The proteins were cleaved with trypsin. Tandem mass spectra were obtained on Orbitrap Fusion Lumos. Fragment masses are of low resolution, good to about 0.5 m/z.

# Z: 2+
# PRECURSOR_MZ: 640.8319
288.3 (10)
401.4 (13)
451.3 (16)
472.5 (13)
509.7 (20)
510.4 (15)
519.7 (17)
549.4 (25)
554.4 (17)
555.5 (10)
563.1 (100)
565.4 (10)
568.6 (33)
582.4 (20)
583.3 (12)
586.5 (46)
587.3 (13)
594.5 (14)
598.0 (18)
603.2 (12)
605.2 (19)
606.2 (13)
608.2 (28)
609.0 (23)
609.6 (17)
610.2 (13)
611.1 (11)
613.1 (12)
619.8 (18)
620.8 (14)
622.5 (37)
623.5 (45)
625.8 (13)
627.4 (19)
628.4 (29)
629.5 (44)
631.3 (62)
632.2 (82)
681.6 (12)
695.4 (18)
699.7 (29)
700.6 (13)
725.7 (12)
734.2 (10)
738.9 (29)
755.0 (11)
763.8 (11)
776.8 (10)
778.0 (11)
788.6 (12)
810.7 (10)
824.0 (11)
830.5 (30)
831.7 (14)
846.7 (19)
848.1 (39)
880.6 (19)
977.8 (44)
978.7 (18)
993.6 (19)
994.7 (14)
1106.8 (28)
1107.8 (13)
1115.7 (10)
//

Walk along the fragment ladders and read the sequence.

Precursor record: m/z 640.8319 | charge 2+ | neutral mass 1279.649 Da.

y series, C-terminal residue first, counted from water plus a proton (19.018):
y2 288.3: +269.3 = a gap (could be L/I + R, in either order)
y3 401.4: +113.1 = L/I
y4 472.5: +71.1 = A
y5 586.5: +114.0 = N
y6 699.7: +113.2 = L/I
y7 830.5: +130.8 = M
y8 977.8: +147.3 = a mass that would fit F, or M(+15.99)
Last y ion to whole peptide (MH+): 302.9 = a gap (could be F + R, or M(+15.99) + R, in either order)

b series read N-terminus first; origin at a proton (1.007):
b 451.3: +450.3 = a gap of unknown composition
b 582.4: +131.1 = M
b 695.4: +113.0 = L/I
b 880.6: +185.2 = a gap (could be A + N, or G + K/Q, in either order)
b 993.6: +113.0 = L/I
b 1106.8: +113.2 = L/I
Subtract the last b ion from the whole peptide (MH+, less water): 155.8 = R

Together the steps give [gap 302.9][gap 147.3]MLNALLR, with each open stretch written as its mass. L = Leu or Ile.

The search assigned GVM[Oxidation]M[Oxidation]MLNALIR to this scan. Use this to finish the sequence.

302.9 = GVM[Oxidation] (calculated 303.125)
147.3 = M[Oxidation] (calculated 147.035)
Whole peptide: calculated 1279.645 Da, measured 1279.649.

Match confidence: probable, 85%
Alternative assignments: GVM[Oxidation]MM[Oxidation]LNALIR (outside chance, 15%)
Assignments (first sequence):
288.3 → y2
401.4 → y3
451.3 → b4
472.5 → y4
563.1 → y9^2
582.4 → b5
586.5 → y5
587.3 → y5 isotope
632.2 → p-18^2
695.4 → b6
699.7 → y6
700.6 → y6 isotope
830.5 → y7
831.7 → y7 isotope
880.6 → b8
977.8 → y8
978.7 → y8 isotope
993.6 → b9
994.7 → b9 isotope
1106.8 → b10
1107.8 → b10 isotope